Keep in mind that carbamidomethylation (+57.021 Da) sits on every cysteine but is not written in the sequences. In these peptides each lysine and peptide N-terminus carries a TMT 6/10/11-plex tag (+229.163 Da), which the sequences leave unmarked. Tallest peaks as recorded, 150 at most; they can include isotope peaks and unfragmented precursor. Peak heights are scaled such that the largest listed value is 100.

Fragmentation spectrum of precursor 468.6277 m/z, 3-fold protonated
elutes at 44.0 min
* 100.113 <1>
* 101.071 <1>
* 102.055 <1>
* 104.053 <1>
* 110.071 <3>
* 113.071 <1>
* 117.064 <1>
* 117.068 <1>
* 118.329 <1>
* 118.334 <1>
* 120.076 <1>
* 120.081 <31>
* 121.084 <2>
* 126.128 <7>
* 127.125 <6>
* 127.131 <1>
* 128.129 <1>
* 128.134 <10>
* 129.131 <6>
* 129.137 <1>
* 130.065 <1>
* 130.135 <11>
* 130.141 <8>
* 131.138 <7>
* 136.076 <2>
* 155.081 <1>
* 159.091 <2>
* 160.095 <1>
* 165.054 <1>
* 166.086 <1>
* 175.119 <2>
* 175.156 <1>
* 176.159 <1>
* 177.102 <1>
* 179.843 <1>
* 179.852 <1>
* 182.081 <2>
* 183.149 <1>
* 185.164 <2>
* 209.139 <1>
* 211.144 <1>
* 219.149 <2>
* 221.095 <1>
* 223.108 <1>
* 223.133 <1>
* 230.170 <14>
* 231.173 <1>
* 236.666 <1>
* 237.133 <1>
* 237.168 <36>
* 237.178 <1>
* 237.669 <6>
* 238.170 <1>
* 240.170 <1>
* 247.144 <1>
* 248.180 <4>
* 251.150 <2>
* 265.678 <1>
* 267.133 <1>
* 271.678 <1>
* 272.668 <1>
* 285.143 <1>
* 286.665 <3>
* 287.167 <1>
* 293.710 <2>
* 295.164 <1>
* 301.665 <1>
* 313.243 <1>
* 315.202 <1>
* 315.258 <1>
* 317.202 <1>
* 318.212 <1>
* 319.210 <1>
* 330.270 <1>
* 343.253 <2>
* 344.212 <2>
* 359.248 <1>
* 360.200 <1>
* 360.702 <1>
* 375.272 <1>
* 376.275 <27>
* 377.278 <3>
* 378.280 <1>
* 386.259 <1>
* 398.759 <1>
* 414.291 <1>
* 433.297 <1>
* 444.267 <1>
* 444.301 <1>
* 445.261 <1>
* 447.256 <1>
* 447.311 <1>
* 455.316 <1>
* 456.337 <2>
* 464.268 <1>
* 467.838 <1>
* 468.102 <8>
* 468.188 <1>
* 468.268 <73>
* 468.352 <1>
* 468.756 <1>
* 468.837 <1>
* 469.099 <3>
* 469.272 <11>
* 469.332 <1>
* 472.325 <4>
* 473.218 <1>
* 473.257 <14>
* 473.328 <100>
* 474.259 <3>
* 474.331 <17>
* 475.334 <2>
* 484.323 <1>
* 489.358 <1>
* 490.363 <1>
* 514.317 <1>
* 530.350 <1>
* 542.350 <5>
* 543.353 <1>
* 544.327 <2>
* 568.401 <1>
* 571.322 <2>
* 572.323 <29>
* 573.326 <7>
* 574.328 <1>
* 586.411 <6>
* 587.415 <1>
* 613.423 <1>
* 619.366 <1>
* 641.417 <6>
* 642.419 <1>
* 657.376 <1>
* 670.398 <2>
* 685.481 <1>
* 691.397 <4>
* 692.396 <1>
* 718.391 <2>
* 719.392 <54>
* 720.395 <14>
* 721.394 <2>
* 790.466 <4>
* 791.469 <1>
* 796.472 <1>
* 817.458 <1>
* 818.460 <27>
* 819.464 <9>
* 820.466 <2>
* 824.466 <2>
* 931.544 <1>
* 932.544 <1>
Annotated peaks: 376.275 is y1 +K, 473.328 is y2 +P, 237.168 is y2(2+), 586.411 is y3 +L, 293.710 is y3(2+), 685.481 is y4 +V, 344.212 is b1 +N, 473.257 is b2 +E, 572.323 is b3 +V, 719.392 is b4 +F, 818.460 is b5 +V, 931.544 is b6 +L, 359.248 is y1-NH3, 455.316 is y2-H2O, 568.401 is y3-H2O, 445.261 is a2, 544.327 is a3, 691.397 is a4, 790.466 is a5, 183.149 is int. LP-CO, 211.144 is int. LP, 219.149 is int. VF-CO, 247.144 is int. VF, 102.055 is Imm-E, 120.081 is Imm-F, 230.170 is whole tag, 126.128 is reporter ion, 127.125 is reporter ion, 127.131 is reporter ion, 128.129 is reporter ion, 128.134 is reporter ion, 129.131 is reporter ion, 129.137 is reporter ion, 130.135 is reporter ion, 130.141 is reporter ion, 131.138 is reporter ion, 121.084 is Imm-F 13C, 231.173 is whole tag 13C, 237.669 is y2(2+) 13C, 238.170 is y2(2+) 13C2, 377.278 is y1 13C, 378.280 is y1 13C2, 474.259 is b2 13C, 474.331 is y2 13C, 475.334 is y2 13C2, 573.326 is b3 13C, 574.328 is b3 13C2, 587.415 is y3 13C, 692.396 is a4 13C, 720.395 is b4 13C, 721.394 is b4 13C2, 791.469 is a5 13C, 819.464 is b5 13C, 820.466 is b5 13C2, 932.544 is b6 13C
Proposed peptide: NEVFVLPK, probability 99%
Mods: only the fixed ones
Formula: C61[13C]8H112N12[15N]2O16
Monoisotopic mass: 1402.8590 Da
Cleavages seen: 7 of 7
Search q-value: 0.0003
Source protein: Adenosylhomocysteinase (ahcY, A0A6P1ZNC1)
Taxon: Oceanidesulfovibrio marinus
Observed mass: 1402.861 Da

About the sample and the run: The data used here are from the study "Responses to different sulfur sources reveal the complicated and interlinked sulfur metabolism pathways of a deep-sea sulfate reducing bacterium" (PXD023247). Sampled organism(s): Oceanidesulfovibrio marinus. Conditions of this sample: run type: fraction series; strain: CS1; material: cells. Enzyme used for proteolysis: trypsin. Precursors were fragmented using HCD; instrument: Q Exactive Plus.